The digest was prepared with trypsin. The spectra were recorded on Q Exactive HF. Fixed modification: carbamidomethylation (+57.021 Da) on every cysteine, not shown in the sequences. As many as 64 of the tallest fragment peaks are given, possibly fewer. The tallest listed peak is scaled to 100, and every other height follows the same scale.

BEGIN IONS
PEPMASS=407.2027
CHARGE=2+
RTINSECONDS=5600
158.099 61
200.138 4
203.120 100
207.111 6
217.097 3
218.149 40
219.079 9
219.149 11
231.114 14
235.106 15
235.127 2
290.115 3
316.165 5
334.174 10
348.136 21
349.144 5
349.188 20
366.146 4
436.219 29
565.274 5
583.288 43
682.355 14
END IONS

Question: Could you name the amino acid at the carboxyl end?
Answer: Lysine, i.e. K.

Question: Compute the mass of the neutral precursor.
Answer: (m/z − 1.00728) × 2 = 812.391 Da.

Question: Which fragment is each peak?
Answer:
- 218.149: y2
- 349.188: y3
- 436.219: y4
- 583.288: y5
- 682.355: y6
- 231.114: b2
- 200.138: y2-H2O
- 565.274: y5-H2O
- 203.120: a2
- 207.111: int. FS-CO
- 217.097: int. FS-H2O
- 219.079: int. SM
- 235.106: int. FS
- 290.115: int. SMA
- 316.165: int. VFS-H2O
- 334.174: int. VFS
- 348.136: int. FSM-H2O
- 366.146: int. FSM

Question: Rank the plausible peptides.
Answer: MVFSMAK, 99%